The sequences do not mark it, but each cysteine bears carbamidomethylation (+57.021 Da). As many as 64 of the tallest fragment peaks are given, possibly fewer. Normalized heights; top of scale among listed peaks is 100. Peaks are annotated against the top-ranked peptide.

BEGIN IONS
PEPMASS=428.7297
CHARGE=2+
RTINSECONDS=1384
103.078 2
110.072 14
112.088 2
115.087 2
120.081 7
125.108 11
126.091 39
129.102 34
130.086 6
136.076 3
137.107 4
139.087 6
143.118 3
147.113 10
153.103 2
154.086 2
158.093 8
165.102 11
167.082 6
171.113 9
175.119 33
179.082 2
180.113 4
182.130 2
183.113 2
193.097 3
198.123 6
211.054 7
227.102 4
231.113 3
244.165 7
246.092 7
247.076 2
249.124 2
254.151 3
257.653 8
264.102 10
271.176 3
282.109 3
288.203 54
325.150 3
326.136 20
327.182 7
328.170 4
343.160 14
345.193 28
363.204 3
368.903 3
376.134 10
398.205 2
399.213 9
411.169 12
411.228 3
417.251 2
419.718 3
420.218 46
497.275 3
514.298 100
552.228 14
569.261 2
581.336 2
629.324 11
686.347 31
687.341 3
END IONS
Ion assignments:
y1	175.119
y2	288.203
y4	514.298
y4 2+	257.653
y5	629.324
y6	686.347
b1	171.113
b3	343.160
b5	569.261
y1-NH3	158.093
y2-NH3	271.176
y4-NH3	497.275
b3-H2O	325.150
b3-NH3	326.136
b5-NH3	552.228
a1	143.118
precursor-NH3 2+	420.218
PE internal	227.102
imm R-NH3	112.088
First choice: [Acetyl]-KGDPELR
Match probability: 90%
PTMs: acetylation on the N-terminus; Molecular formula: C36H61N11O13; Calculated monoisotopic mass: 855.4450 Da; Mass error: -0.2 ppm; Matched intensity: 54%; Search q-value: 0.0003; Protein match: N-acylglucosamine 2-epimerase (RENBP, P51606); Position in protein: 273-279; Neutral mass: 855.445 Da; Order taken from the database: P4-E5

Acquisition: organism=Homo sapiens. Experimental condition: run type: fraction series; material: kidney cortex biopsy, pooled; fraction: gel slice 15. Proteolysis was carried out with trypsin. Measurements were performed with Q Exactive HF as the instrument.